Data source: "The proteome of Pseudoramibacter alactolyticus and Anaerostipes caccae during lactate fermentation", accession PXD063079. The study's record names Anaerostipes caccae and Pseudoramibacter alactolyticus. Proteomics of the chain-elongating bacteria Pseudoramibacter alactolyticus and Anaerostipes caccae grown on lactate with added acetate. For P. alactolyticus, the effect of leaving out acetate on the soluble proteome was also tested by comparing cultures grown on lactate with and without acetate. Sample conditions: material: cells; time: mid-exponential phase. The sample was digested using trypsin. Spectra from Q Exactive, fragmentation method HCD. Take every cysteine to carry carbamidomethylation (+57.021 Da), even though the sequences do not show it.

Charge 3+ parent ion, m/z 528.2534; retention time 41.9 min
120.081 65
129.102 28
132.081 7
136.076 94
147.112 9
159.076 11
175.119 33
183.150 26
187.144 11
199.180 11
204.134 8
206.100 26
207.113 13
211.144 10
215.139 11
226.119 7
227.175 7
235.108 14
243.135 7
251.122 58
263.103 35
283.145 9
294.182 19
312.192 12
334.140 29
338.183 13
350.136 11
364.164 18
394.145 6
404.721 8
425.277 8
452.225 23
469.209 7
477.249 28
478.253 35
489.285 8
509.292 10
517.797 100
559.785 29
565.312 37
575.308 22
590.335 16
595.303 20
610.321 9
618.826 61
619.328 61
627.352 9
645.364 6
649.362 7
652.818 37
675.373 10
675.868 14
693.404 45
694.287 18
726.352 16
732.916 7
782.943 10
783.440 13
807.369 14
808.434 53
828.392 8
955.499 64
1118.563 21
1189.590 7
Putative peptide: MFDAYFDKINYR
Certainty: almost certain, 99%
Modifications: none
Chemical formula: C74H103N17O20S
Monoisotopic mass: 1581.7286 Da
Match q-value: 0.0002
Species: Anaerostipes caccae
Observed mass: 1581.738 Da
Order taken from the database: none
Fragment assignments:
Y immonium	136.076
F immonium	120.081
y7	955.499
a2	251.122
y6	808.434
y5	693.404
y4	565.312
y10++	652.818
y7++	478.253
int. FD	263.103
y1	175.119
int. FDA	334.140
y8++	559.785
y3	452.225
y8	1118.563
y9++	595.303
y11++	726.352
int. AY	235.108
y2	338.183
int. AY-CO	207.113
int. DAY	350.136
y6++	404.721
y9	1189.590
b3	394.145